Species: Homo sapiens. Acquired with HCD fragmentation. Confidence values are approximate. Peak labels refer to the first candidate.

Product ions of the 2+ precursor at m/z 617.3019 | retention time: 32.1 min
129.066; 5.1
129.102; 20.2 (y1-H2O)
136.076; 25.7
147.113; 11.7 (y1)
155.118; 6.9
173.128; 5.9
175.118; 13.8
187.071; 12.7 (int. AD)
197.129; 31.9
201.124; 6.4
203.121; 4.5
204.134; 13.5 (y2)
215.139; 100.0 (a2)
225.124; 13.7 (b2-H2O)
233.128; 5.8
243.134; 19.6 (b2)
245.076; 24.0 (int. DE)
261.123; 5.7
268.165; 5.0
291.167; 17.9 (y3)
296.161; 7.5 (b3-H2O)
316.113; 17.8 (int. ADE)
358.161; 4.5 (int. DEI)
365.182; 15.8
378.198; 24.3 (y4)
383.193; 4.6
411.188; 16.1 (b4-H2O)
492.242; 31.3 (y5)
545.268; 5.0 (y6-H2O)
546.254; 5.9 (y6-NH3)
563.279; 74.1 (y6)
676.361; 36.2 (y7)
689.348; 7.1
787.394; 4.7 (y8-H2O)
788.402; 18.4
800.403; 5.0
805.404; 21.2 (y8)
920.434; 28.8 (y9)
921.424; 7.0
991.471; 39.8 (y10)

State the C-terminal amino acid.
Lysine (K)

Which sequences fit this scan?
ELADEIANSSGK (high, 99%)

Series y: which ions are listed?
y1, y2, y3, y4, y5, y6, y7, y8, y9 and y10.

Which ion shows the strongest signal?
It is a2 at m/z 215.139: the first 2 residues (EL), charge 1+, minus CO.

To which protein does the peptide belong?
Myosin-9 (MYH9, P35579), residues 1705 to 1716.